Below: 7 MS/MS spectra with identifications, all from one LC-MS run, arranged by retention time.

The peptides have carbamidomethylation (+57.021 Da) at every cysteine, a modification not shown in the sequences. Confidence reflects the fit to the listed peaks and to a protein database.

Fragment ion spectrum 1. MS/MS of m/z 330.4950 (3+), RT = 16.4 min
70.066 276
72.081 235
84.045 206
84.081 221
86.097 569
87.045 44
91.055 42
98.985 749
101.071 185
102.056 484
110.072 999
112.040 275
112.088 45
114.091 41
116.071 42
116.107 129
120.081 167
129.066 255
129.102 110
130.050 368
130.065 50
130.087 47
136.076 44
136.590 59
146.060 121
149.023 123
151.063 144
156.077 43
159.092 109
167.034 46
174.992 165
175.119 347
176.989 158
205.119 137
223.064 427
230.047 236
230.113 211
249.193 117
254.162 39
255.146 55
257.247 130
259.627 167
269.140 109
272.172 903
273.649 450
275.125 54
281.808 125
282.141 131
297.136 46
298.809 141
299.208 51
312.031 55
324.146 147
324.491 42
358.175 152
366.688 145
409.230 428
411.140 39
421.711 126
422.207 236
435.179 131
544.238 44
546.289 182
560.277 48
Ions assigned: {"immonium H": 110.072, "y2": 272.172, "a1": 102.056, "y4²⁺": 273.649, "y3": 409.230, "b1": 130.050, "y1": 175.119, "immonium P": 70.066, "y6-NH3²⁺": 422.207, "a2": 230.113, "immonium Q-NH3": 84.045, "immonium Q": 101.071, "y4": 546.289, "y5-NH3²⁺": 358.175, "internal-WH": 324.146, "y5²⁺": 366.688, "y3²⁺": 205.119, "immonium W": 159.092, "y2²⁺": 136.590, "y2-NH3": 255.146, "internal-HH": 275.125, "immonium R-NH3": 112.088, "precursor-H2O³⁺": 324.491, "y2-H2O": 254.162}
Leading candidate: [Acetyl]-SQWHHPR
How sure: very high
Bonds covered: 6 of 6
From protein: RNA/RNP complex-1-interacting phosphatase (DUSP11, O75319)
Location: 2-8
Residues whose order the peaks leave open: none

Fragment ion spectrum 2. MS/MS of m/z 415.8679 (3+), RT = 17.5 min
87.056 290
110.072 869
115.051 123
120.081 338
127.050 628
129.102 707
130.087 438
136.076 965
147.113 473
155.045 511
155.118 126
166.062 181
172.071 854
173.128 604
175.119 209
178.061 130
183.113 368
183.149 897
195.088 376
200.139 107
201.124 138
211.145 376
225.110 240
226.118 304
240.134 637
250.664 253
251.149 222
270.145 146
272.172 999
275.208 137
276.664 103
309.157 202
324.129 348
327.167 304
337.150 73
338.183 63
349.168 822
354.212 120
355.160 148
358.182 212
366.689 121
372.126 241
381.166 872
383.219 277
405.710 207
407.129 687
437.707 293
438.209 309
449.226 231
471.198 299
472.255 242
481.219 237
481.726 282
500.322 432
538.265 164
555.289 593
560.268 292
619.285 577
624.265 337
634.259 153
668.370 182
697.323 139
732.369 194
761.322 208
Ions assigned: {"y6²⁺": 381.166, "immonium H": 110.072, "b2": 172.071, "y3": 349.168, "y1-H2O": 129.102, "b2-NH3": 155.045, "y1": 147.113, "y1-NH3": 130.087, "y5": 624.265, "y7²⁺ isotope": 438.209, "y7²⁺": 437.707, "y5-CH4SO": 560.268, "immonium N": 87.056, "y8²⁺ isotope": 481.726, "y8²⁺": 481.219, "y8-CH4SO²⁺": 449.226, "y6": 761.322, "y7-CH4SO²⁺": 405.710, "b4-NH3": 355.160, "y6-CH4SO": 697.323, "internal-SIH": 338.183}
Leading candidate: GNLSIHM[Oxidation]QSDK
How sure: very high
Bonds covered: 7 of 10
Residues whose order the peaks leave open: G1-N2, M7-Q8, S9-D10

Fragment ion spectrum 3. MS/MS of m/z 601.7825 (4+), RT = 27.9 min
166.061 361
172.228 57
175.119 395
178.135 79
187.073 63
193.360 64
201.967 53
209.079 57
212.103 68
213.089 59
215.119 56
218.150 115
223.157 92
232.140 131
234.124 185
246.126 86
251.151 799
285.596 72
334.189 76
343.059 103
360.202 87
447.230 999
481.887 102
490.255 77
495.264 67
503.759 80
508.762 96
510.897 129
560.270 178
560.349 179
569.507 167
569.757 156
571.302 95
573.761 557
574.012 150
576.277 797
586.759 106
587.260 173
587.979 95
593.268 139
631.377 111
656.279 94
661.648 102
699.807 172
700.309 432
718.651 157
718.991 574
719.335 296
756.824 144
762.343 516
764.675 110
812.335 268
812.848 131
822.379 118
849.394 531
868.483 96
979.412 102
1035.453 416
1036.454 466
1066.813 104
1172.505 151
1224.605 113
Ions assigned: {"y4": 447.230, "b2": 251.151, "y5": 576.277, "y7": 849.394, "y6": 762.343, "y9 isotope": 1036.454, "y9": 1035.453, "y1": 175.119, "y14-NH3²⁺": 812.335, "y12²⁺": 699.807, "y19³⁺": 718.651, "y10": 1172.505, "y13²⁺": 756.824, "y2": 232.140, "y10²⁺": 586.759, "a2": 223.157, "y3": 360.202, "b9²⁺": 503.759, "b4²⁺": 212.103, "internal-GE": 187.073}
Leading candidate: IHGDKNVQNPEHGESWESQGR
How sure: very high
Bonds covered: 13 of 20
From protein: Zinc finger protein with KRAB and SCAN domains 4 (ZKSCAN4, Q969J2)
Location: 453-473
Residues whose order the peaks leave open: I1-H2, G3-D4, K5-Q8, P10-E11, G13-E14

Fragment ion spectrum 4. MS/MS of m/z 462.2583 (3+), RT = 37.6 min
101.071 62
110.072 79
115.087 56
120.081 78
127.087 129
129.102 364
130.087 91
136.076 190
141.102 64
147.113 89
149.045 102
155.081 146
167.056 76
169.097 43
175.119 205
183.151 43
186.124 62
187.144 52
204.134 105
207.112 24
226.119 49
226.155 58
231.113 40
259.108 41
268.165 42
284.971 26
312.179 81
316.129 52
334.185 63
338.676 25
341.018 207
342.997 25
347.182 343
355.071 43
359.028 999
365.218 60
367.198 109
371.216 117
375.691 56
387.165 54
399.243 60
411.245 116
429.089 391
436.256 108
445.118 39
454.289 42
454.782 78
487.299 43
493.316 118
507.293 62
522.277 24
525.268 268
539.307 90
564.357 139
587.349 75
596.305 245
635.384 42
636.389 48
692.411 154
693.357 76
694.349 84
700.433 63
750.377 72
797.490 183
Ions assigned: {"y1-H2O": 129.102, "y7²⁺": 347.182, "y5": 525.268, "y6": 596.305, "immonium Y": 136.076, "b8": 692.411, "b6": 564.357, "b5": 493.316, "y3": 367.198, "internal-PPGLA": 436.256, "y2": 204.134, "y1-NH3": 130.087, "y1": 147.113, "y7": 693.357, "y8": 750.377, "internal-PPGLAA": 507.293, "y2-H2O": 186.124, "internal-PPGL": 365.218, "b2": 226.155, "y8²⁺": 375.691, "internal-AGP": 226.119, "b7": 635.384, "internal-PGL": 268.165}
Leading candidate: KPPGLAAGPAGTYGK
How sure: very high
Bonds covered: 10 of 14
From protein: Trinucleotide repeat-containing gene 18 protein (TNRC18, O15417)
Location: 974-988
Residues whose order the peaks leave open: K1-P2, P3-L5, G11-T12

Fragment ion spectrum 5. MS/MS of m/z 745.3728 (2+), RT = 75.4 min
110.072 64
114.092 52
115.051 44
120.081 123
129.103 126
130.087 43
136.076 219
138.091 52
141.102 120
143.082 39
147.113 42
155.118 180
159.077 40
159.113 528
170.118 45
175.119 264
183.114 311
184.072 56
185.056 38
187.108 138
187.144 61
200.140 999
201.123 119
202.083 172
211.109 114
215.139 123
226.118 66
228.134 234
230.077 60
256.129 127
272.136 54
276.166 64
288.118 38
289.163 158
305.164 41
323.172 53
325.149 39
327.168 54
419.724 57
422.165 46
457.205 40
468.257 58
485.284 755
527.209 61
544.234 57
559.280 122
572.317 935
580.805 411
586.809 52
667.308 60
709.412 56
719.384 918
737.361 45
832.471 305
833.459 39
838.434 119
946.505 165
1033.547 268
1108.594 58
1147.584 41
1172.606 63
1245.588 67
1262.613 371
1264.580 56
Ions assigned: {"a2": 200.140, "y5": 572.317, "y6": 719.384, "y4": 485.284, "y11": 1262.613, "y7": 832.471, "y9": 1033.547, "y1": 175.119, "b2": 228.134, "internal-NS": 202.083, "y8": 946.505, "y2": 289.163, "immonium F": 120.081, "b2-NH3": 211.109, "y11-NH3": 1245.588, "b5-NH3": 527.209, "internal-N[Deamidated]N": 230.077, "y4-NH3": 468.257, "b5": 544.234, "internal-NS-H2O": 184.072, "y2-NH3": 272.136, "y10": 1147.584, "b4": 457.205, "b3-H2O": 325.149}
Leading candidate: NLN[Deamidated]NSNLFSPVNR
How sure: high
Bonds covered: 10 of 12
From protein: Nuclear pore complex protein Nup98-Nup96 (NUP98, P52948)
Location: 604-616
Residues whose order the peaks leave open: N1-L2, P10-V11

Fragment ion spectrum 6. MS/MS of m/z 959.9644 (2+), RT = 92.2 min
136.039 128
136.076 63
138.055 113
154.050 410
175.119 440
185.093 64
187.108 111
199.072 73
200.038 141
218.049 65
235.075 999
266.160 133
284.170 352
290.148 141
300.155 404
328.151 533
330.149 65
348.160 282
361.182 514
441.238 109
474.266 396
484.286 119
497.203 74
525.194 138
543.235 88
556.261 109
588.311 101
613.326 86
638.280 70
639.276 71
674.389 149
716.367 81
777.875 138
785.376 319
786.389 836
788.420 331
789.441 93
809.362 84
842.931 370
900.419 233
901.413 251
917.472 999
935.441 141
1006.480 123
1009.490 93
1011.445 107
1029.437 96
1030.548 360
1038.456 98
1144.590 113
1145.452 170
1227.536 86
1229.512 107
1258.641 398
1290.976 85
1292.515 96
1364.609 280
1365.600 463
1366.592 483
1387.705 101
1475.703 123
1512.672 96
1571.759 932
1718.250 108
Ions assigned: {"b2": 235.075, "y8": 917.472, "y14": 1571.759, "y14²⁺": 786.389, "y3": 361.182, "y1": 175.119, "internal-LAD": 300.155, "y11": 1258.641, "y4": 474.266, "y15²⁺": 842.931, "y9": 1030.548, "y7": 788.420, "b3": 348.160, "y6": 674.389, "y2": 290.148, "y14-NH3²⁺": 777.875, "y10": 1144.590, "y12": 1387.705, "b11-H2O": 1227.536, "b3-H2O": 330.149, "internal-PS": 185.093}
Leading candidate: SM[Oxidation]LPSENNIENSLLADR
How sure: very high
Bonds covered: 13 of 16
From protein: Zinc finger protein 292 (ZNF292, O60281)
Location: 870-886
Residues whose order the peaks leave open: S1-M2, P4-S5, S12-L13

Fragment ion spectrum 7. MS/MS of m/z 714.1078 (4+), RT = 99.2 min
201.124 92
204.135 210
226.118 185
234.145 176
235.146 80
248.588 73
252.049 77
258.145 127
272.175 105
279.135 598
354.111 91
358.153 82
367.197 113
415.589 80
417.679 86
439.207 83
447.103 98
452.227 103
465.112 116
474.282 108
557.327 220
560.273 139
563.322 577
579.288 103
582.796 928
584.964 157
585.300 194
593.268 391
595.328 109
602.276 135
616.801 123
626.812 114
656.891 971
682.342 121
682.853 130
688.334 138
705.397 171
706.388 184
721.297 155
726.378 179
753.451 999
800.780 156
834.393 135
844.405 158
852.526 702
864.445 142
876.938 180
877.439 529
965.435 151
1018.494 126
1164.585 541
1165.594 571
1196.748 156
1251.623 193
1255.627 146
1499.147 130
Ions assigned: {"y10²⁺": 582.796, "y5": 563.322, "y10 isotope": 1165.594, "y10": 1164.585, "y2": 204.135, "y16³⁺ isotope": 585.300, "y11": 1251.623, "internal-PGA": 226.118, "y16²⁺": 876.938, "y6": 726.378, "y16³⁺": 584.964, "b12": 1255.627, "internal-PGFHY": 602.276, "y12²⁺": 682.853, "b3": 258.145, "y3": 367.197, "internal-PGFH": 439.207}
Leading candidate: AVSPVLM[Oxidation]HSYPGAYLSPGFHYPVYGK
How sure: high
Bonds covered: 10 of 25
From protein: Zinc finger protein 608 (ZNF608, Q9ULD9)
Location: 1364-1389
Residues whose order the peaks leave open: A1-S3, P4-Y10, P11-G12, A13-Y14, P17-H20, P22-V23, G25-K26

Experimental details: The sample is from Homo sapiens. The sample: strain: COLO320. Proteins were digested with trypsin. The data were collected using HCD fragmentation.